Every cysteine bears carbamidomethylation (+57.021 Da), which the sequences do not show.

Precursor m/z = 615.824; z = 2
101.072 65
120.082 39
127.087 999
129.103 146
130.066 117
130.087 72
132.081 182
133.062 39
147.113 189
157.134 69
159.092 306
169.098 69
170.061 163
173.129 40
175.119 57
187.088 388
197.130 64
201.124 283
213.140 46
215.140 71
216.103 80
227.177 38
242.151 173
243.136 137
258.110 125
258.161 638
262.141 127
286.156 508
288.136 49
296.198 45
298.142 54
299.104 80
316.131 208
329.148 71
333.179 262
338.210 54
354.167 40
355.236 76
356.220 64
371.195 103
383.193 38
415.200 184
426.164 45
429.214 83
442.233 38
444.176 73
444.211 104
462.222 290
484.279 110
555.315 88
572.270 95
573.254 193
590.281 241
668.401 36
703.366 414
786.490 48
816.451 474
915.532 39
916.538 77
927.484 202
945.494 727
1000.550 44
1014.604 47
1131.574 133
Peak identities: y1 = 147.11 | y2 = 262.14 | y3 = 333.18 | y4 = 462.22 | y5 = 590.28 | y6 = 703.37 | y7 = 816.45 | y8 = 945.49 | y9 = 1131.57 | b2 = 286.16 | b3 = 415.20 | y1-H2O = 129.10 | y1-NH3 = 130.09 | y4-H2O = 444.21 | y5-H2O = 572.27 | y5-NH3 = 573.25 | y8-H2O = 927.48 | a2 = 258.16 | internal-EL-CO = 215.14 | internal-LL = 227.18 | internal-LQ = 242.15 | internal-EL = 243.14 | internal-QE = 258.11 | internal-WE-CO = 288.14 | internal-WE = 316.13 | internal-QEA = 329.15 | internal-ELL-H2O = 338.21 | internal-LLQ = 355.24 | internal-ELL = 356.22 | internal-LQE = 371.20 | internal-WEL = 429.21 | internal-LQEA = 442.23 | internal-QEAD = 444.18 | internal-ELLQ = 484.28 | Imm-Q = 101.07 | Imm-W = 159.09
Interpretation: VWELLQEADK
Match confidence: very strong
Formula: C56H87N13O18
Calculated mass: 1229.6292 Da
Intensity explained: 67%
Bond coverage: 9 of 9
Protein's organism: Homo sapiens
Precursor neutral mass: 1229.633 Da
Residues whose order the peaks leave open: none

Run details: The sample was prepared from Homo sapiens. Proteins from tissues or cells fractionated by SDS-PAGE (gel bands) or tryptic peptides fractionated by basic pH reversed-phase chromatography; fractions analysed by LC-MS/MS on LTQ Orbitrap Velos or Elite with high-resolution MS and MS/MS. Recorded for this sample: clinical group: histologically normal; time: adult; material: heart; extract: basic reversed-phase peptide fractionation; method: basic reversed-phase fractionation, LTQ Orbitrap Velos; fraction: 20. The digest was prepared with trypsin. Ion dissociation was performed by HCD.